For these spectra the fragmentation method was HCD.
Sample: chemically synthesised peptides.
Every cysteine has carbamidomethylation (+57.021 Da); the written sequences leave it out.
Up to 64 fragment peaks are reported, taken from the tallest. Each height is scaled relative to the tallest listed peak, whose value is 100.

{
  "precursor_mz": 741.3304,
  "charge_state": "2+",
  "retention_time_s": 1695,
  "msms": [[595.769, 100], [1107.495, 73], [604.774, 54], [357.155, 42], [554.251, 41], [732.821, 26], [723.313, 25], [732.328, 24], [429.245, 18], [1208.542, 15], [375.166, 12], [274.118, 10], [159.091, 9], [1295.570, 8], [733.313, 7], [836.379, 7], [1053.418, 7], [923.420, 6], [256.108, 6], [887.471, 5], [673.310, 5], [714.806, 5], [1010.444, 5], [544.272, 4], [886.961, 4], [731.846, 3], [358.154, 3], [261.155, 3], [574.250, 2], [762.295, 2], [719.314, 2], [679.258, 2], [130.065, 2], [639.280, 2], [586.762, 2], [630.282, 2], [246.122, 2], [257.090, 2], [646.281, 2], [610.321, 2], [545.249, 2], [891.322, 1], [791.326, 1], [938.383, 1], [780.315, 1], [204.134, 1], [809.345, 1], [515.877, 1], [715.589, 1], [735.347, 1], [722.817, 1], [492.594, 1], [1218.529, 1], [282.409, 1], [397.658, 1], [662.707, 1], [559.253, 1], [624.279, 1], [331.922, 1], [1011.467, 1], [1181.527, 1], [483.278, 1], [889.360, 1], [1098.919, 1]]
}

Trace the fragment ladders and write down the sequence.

A precursor at m/z 741.3304 with charge 2+ means a neutral mass of 1480.646 Da.

The y ions, taken from the C-terminus, build up from water plus a proton (19.018):
y2 204.134: +185.116 = a gap that fits G + K (order open)
y3 261.155: +57.021 = G
y5 429.245: +168.090 = a gap that fits A + P (order open)
y6 544.272: +115.027 = D
y7 673.310: +129.038 = E
y8 836.379: +163.069 = Y
y10 1010.444: +174.065 = a mass that would fit S + S
y11 1107.495: +97.051 = P
y12 1208.542: +101.047 = T
y13 1295.570: +87.028 = S
Final y -> MH+: 186.08 = W

b series, N-terminal end first, starting from the mass of a proton (1.007):
b2 274.118: +273.111 = a gap that fits C(+57.02) + L/I, or S + W (order open)
b3 375.166: +101.048 = T
b5 559.253: +184.087 = a gap that fits P + S (order open)
b6 646.281: +87.028 = S
b7 809.345: +163.064 = Y
b8 938.383: +129.038 = E
b9 1053.418: +115.035 = D

Given the precursor mass, the b ion at 559.253 and the y ion at 1010.444 break bonds that are 87.04 apart: S

Putting the steps together: WSTPSSYED[gap 168.090]G[gap 185.116]. This is not a full sequence.

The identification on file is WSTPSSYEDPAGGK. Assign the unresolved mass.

- PA: calculated 168.090, observed 168.090
- GK: calculated 185.116, observed 185.116
The whole peptide comes to 1480.647 Da, against 1480.646 measured.

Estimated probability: 0.99
Annotation: imm(W) at 159.09; y2 at 204.13; a2 at 246.12; b2-H2O at 256.11; y3 at 261.16; b2 at 274.12; b3-H2O at 357.16; b3 at 375.17; y5 at 429.25; y6 at 544.27; y11-H2O^2 at 545.25; y11^2 at 554.25; b5 at 559.25; y12-H2O^2 at 595.77; y12^2 at 604.77; y13-H2O^2 at 639.28; b6 at 646.28; y7 at 673.31; internal-PSSYED at 679.26; parent-H2O^2 at 732.33; parent-NH3^2 at 732.82; b7 at 809.35; y8 at 836.38; b8 at 938.38; y10 at 1010.44; b9 at 1053.42; y11 at 1107.50; y12 at 1208.54; y13 at 1295.57